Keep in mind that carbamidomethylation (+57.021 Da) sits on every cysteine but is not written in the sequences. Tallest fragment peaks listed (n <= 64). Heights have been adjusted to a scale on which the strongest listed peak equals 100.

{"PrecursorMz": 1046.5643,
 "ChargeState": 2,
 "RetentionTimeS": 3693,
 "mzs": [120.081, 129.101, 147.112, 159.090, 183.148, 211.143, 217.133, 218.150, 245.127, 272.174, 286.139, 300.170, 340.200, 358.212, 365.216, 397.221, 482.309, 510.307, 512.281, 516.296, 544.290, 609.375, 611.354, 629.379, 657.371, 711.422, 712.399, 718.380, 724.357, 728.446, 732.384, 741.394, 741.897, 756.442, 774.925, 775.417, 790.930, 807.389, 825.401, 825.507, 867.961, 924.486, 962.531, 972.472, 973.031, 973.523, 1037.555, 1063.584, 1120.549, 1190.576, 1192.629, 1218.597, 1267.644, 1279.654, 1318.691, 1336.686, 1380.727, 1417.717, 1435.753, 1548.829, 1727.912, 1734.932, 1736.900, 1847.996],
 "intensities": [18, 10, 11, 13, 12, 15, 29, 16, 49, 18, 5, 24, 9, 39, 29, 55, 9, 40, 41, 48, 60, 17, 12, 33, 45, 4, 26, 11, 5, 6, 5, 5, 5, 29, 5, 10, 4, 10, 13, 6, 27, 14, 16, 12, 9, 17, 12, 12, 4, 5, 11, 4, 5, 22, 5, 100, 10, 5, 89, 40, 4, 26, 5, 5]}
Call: FPIWIVGSETHLTVFFAK
Match probability: 99%
Chemical formula: C104H150N22O24
Explained intensity: 91%
Bond coverage: 17 of 17
Organism: Homo sapiens
Observed mass: 2091.114 Da
What each peak is: 120.081 [immonium F]; 129.101 [y1-H2O]; 147.112 [y1]; 159.090 [immonium W]; 183.148 [int(PI-CO)]; 211.143 [int(PI)]; 217.133 [a2]; 218.150 [y2]; 245.127 [b2]; 272.174 [int(IW-CO)]; 300.170 [int(IW)]; 340.200 [b3-H2O]; 358.212 [b3]; 365.216 [y3]; 397.221 [int(PIW)]; 510.307 [int(PIWI)]; 512.281 [y4]; 516.296 [a4]; 544.290 [b4]; 609.375 [int(PIWIV)]; 611.354 [y5]; 629.379 [a5]; 657.371 [b5]; 712.399 [y6]; 718.380 [y13^2]; 728.446 [a6]; 732.384 [b13-H2O^2]; 741.394 [b13^2]; 741.897 [b13^2 isotope]; 756.442 [b6]; 774.925 [y14^2]; 790.930 [b14^2]; 867.961 [y15^2]; 962.531 [y8]; 973.031 [y17^2]; 973.523 [b17^2]; 1037.555 [prec-H2O^2]; 1063.584 [y9]; 1192.629 [y10]; 1267.644 [b11]; 1279.654 [y11]; 1318.691 [y12-H2O]; 1336.686 [y12]; 1380.727 [b12]; 1435.753 [y13]; 1548.829 [y14]; 1727.912 [b15]; 1734.932 [y15]; 1847.996 [y16]

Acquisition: Material from Homo sapiens was analysed. Protein cleavage by trypsin. Precursors were fragmented using HCD.